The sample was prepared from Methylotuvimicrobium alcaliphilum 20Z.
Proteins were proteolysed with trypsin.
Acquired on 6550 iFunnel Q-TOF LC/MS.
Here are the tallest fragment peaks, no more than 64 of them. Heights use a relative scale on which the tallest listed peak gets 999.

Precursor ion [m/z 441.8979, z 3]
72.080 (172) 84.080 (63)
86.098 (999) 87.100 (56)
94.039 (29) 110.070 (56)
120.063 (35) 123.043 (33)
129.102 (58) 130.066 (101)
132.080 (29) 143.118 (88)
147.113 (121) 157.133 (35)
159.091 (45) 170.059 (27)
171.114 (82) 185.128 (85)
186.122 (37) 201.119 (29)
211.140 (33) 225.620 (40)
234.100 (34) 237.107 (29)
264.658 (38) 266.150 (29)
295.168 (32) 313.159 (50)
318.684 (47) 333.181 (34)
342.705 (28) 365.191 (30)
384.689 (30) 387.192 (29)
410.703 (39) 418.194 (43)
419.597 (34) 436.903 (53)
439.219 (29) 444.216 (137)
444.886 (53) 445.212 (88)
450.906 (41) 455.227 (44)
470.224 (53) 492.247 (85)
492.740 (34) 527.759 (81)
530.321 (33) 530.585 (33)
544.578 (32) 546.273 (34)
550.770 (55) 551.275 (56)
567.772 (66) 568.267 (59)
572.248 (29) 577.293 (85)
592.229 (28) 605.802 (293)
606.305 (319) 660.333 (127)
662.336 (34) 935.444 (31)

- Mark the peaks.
  72.080 is Imm-V | 84.080 is Imm-K-NH3 | 86.098 is Imm-L/I | 87.100 is Imm-L/I isotope | 110.070 is Imm-H | 129.102 is y1-H2O | 130.066 is y2-NH3++ | 143.118 is a2 | 147.113 is y1 | 159.091 is Imm-W | 171.114 is b2 | 365.191 is int GVAH | 444.216 is y3-H2O | 445.212 is y3-NH3 | 492.247 is y7++ | 527.759 is y8++ | 577.293 is y9++ | 605.802 is y10++ | 606.305 is y10++ isotope | 660.333 is y5

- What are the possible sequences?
  1. LGVAHWPTWEK (firm, 99%)

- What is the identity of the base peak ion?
  The ion Imm-L/I accounts for m/z 86.098: the immonium ion of leucine or isoleucine.

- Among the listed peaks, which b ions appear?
  b2.

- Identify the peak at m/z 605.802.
  m/z 605.802 = y10++; the last 10 residues (GVAHWPTWEK), charge 2+.

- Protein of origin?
  (S)-ureidoglycine aminohydrolase cupin domain-containing protein (MEALZ_1076, G4ST58), residues 107 to 117; the same sequence is also encoded elsewhere (other genes: 1).